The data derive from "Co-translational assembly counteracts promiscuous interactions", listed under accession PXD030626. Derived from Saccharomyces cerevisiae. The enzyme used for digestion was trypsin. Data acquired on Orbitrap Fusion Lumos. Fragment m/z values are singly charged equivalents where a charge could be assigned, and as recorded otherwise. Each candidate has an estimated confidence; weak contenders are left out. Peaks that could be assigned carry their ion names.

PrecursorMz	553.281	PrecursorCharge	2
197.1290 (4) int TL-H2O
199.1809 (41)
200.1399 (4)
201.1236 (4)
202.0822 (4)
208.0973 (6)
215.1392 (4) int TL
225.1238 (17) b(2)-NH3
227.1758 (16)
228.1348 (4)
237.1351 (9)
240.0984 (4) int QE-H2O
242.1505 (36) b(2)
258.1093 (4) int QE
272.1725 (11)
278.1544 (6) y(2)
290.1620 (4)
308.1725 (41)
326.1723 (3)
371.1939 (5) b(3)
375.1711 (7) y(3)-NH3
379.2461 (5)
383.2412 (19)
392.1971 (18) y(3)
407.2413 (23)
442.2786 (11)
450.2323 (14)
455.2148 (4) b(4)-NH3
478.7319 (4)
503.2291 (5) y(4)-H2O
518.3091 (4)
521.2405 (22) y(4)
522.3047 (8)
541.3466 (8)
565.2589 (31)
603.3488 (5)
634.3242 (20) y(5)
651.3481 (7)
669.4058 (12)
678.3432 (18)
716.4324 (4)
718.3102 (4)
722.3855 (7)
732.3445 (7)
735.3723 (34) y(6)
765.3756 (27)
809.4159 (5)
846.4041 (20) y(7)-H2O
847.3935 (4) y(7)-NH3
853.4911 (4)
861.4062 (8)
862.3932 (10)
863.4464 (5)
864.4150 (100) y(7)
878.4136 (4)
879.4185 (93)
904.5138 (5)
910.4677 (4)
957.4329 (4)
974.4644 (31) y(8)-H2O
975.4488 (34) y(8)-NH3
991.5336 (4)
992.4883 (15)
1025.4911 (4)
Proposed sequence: LQETLENMK [99%]
Modifications: none
Theoretical neutral mass: 1104.5485 Da
Matched intensity: 42%
Bond coverage: 6 of 8
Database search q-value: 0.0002
From protein: Myosin-2 (MYO2, P19524)
Location: 981-989